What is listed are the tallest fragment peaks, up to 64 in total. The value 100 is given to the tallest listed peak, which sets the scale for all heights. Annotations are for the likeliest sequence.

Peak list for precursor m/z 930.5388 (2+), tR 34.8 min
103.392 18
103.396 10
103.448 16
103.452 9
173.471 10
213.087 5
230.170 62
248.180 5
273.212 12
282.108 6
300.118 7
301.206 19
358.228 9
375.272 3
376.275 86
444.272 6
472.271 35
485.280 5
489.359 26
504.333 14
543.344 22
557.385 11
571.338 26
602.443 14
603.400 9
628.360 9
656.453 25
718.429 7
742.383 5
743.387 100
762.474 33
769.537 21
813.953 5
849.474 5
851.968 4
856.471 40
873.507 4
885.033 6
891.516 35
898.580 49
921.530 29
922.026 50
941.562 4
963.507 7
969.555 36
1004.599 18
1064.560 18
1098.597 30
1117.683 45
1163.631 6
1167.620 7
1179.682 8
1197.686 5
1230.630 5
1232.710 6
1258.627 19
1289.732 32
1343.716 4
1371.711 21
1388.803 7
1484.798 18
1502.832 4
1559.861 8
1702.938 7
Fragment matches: 376.275: y(1), 489.359: y(2), 602.443: y(3), 762.474: y(4), 891.516: y(5), 1004.599: y(6), 1117.683: y(7), 1232.710: y(8), 1289.732: y(9), 1388.803: y(10), 1502.832: y(11), 1559.861: y(12), 301.206: b(1), 358.228: b(2), 472.271: b(3), 571.338: b(4), 628.360: b(5), 743.387: b(6), 856.471: b(7), 969.555: b(8), 1098.597: b(9), 1258.627: b(10), 1371.711: b(11), 1484.798: b(12), 873.507: y(5)-H2O, 273.212: a(1), 444.272: a(3), 543.344: a(4), 941.562: a(8), 1230.630: a(10), 1343.716: a(11), 921.530: prec-H2O++, 922.026: prec-NH3++, 230.170: tag ion
Possible peptides:
1. [TMT6plex]-AGNVGDLIEC[Carbamidomethyl]LIK[TMT6plex], almost certain
Mods: a TMT 6/10/11-plex tag on the N-terminus, carbamidomethylation on C10 and a TMT 6/10/11-plex tag on K13; Chemical formula: C76[13C]8H144N18[15N]2O24S; Monoisotopic mass: 1859.0592 Da; Error: +2.1 ppm; Matched intensity: 74%; Cleavages seen: 12 of 12; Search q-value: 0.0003; Residues the ladder does not order: none

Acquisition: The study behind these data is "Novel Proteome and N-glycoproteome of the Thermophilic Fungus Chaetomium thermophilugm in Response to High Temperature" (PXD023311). Species of origin: Thermochaetoides thermophila. Recorded for this sample: strain: CGMCC 3.17990; material: mycelium; medium: CCM medium; time: 3 days growth; temperature: 30, 50 and 55 °C mixed in one TMT set; fraction: 11. Enzyme: trypsin. Acquisition: HCD on Q Exactive Plus.